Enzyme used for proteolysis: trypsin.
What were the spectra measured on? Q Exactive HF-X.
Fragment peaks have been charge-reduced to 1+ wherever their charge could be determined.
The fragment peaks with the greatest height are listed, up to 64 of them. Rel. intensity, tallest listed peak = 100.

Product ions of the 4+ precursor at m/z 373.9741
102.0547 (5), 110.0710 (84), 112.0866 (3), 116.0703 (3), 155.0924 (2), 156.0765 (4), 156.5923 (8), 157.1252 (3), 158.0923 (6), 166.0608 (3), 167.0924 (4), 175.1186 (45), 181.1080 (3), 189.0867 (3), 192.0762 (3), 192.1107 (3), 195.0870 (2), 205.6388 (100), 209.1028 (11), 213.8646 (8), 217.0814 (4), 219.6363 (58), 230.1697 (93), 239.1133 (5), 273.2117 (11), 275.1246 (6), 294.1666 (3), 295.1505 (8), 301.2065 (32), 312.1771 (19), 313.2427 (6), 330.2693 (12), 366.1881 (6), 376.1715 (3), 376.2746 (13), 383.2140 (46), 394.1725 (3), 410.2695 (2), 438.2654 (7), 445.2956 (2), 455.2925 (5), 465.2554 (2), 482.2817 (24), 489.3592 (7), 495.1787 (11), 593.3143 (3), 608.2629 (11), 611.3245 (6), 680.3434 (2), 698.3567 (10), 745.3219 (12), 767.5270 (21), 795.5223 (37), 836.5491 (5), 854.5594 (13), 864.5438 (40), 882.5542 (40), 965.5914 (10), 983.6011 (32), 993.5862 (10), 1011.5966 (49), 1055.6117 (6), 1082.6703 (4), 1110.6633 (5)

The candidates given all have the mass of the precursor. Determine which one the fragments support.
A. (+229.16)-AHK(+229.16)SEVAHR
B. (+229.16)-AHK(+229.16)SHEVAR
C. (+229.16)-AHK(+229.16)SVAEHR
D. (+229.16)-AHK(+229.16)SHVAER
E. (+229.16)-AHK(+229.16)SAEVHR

Selected: A, (+229.16)-AHK(+229.16)SEVAHR. Matched b and y ion counts: 16 for A, 9 for B, 11 for C, 9 for D and 11 for E.

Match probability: 99%
Interpreted peaks: tag ion = 230.17; imm(H) = 110.07; b2²⁺ = 219.64; b5 = 1011.60; y3 = 383.21; y1 = 175.12; b4 = 882.55; b4-H2O = 864.54; b3 = 795.52; a5 = 983.60; b1 = 301.21; y4 = 482.28; a3 = 767.53; y2 = 312.18; a4 = 854.56; AH internal = 209.10; a1 = 273.21; y6 = 698.36; b5-H2O = 993.59; y2-NH3 = 295.15; y2²⁺ = 156.59; b2 = 438.27; y5 = 611.32; y3-NH3 = 366.19; y1-NH3 = 158.09; y7 = 1055.61; imm(E) = 102.05; b6 = 1110.66; SE internal = 217.08; a6 = 1082.67; y5-H2O = 593.31; y3²⁺ = 192.11; imm(R-NH3) = 112.09; y2-H2O = 294.17; SE-CO internal = 189.09; AH-CO internal = 181.11; y4-NH3 = 465.26; K(+229.16)S internal = 445.30; y6-H2O = 680.34; a2 = 410.27